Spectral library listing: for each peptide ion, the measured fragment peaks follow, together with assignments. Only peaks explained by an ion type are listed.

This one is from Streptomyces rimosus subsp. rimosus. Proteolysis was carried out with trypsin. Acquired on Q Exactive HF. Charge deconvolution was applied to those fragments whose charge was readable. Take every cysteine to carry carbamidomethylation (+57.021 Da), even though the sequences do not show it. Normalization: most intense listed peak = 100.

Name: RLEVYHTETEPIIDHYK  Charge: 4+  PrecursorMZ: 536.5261
231.097(9)(int TE) 253.094(21)(int DH) 301.131(15)(int YH) 310.176(17)(y2) 366.178(29)(int IDH)
399.235(7)(b3) 416.158(12)(int DHY) 447.236(26)(y3) 498.307(8)(b4) 501.246(6)(int VYHT)
529.241(11)(int EVYH) 562.264(33)(y4) 657.330(12)(y5-H2O) 661.369(35)(b5) 675.348(67)(y5)
770.434(8)(a6) 788.430(9)(y6) 798.429(44)(b6) 881.462(12)(b7-H2O) 885.487(8)(y7)
899.478(27)(b7) 1010.509(25)(b8-H2O) 1028.521(55)(b8) 1101.573(5)(a9) 1111.557(100)(b9-H2O)
1129.569(46)(b9) 1230.618(17)(a10) 1240.599(78)(b10-H2O) 1258.609(80)(b10) 1337.657(8)(b11-H2O)
1355.661(18)(b11)
P(correct): 0.99

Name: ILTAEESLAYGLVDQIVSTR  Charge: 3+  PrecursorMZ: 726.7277
158.093(6)(y1-NH3) 171.113(12)(int GL) 175.120(37)(y1) 185.129(14)(int LA) 185.165(15)(int LV-CO)
187.145(8)(int LT-CO) 197.128(12)(int LT-H2O) 199.180(24)(a2) 201.123(17)(int SL) 213.161(10)(int LV)
215.139(11)(int LT) 221.092(6)(int YG) 227.175(17)(b2) 244.092(7)(int DQ) 363.200(29)(y3)
431.176(6)(int TAEE) 462.270(47)(y4) 575.353(19)(y5) 686.380(6)(y6-NH3) 703.409(39)(y6)
818.438(100)(y7) 917.506(49)(y8) 928.502(10)(b9) 1087.610(35)(y10) 1250.688(11)(y11)
1321.714(7)(y12)
P(correct): 0.99

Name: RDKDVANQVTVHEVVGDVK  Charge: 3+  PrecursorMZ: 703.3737
147.113(35)(y1) 228.171(7)(y2-H2O) 246.182(63)(y2) 366.179(8)(int VHE) 418.232(7)(y4)
464.239(12)(b8++) 517.302(8)(y5) 564.302(8)(b10++) 616.370(10)(y6) 685.372(11)(b6)
745.408(19)(y7) 796.412(15)(b14++) 799.408(16)(b7) 845.956(10)(b15++) 882.468(67)(y8)
899.472(9)(a8) 910.442(15)(b8-NH3) 927.467(11)(b8) 981.522(14)(b18++) 981.529(19)(y9)
1009.518(9)(b9-NH3) 1026.537(15)(b9) 1082.589(39)(y10) 1109.575(15)(b10-H2O) 1181.652(12)(y11)
1198.660(10)(a11) 1226.655(31)(b11) 1335.716(8)(a12) 1363.715(20)(b12) 1464.769(10)(a13)
1492.758(53)(b13) 1574.807(6)(b14-NH3) 1844.919(20)(b17-H2O) 1862.937(100)(b17)
P(correct): 0.99

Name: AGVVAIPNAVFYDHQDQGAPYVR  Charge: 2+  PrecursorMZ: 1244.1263
175.120(9)(y1) 228.135(9)(b3) 256.166(2)(int GVV) 283.141(6)(int PNA) 299.207(4)(a4)
327.203(14)(b4) 370.246(16)(a5) 382.210(3)(int PNAV) 398.241(45)(b5) 483.330(5)(a6)
511.326(6)(b6) 534.306(9)(y4) 605.342(2)(y5) 662.364(3)(y6) 790.423(19)(y7)
905.455(3)(y8) 1033.510(3)(y9) 1170.568(31)(y10) 1285.598(7)(y11) 1448.662(10)(y12)
1595.728(22)(y13) 1677.782(2)(y14-NH3) 1694.796(10)(y14) 1765.825(4)(y15) 1879.881(7)(y16)
1976.937(100)(y17) 2090.019(11)(y18) 2161.047(4)(y19)
P(correct): 0.99

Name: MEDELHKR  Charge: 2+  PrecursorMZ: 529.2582
84.081(3)(immonium K-NH3) 86.097(4)(immonium L/I) 102.056(8)(immonium E) 104.054(88)(immonium M) 110.072(13)(immonium H)
112.088(9)(immonium R-NH3) 157.109(10)(y1-H2O) 158.093(4)(y1-NH3) 175.120(73)(y1) 233.096(48)(a2)
245.077(8)(int ED) 261.091(21)(b2) 266.162(8)(int HK) 303.215(20)(y2) 374.121(3)(int EDE)
376.119(12)(b3) 423.248(3)(y3-NH3) 440.274(34)(y3) 505.162(6)(b4) 520.258(3)(precursor-H2O++)
553.359(29)(y4) 664.391(9)(y5-H2O) 682.401(34)(y5) 780.405(6)(y6-NH3) 797.428(100)(y6)
908.462(23)(y7-H2O) 909.447(6)(y7-NH3) 926.472(59)(y7)
P(correct): 0.99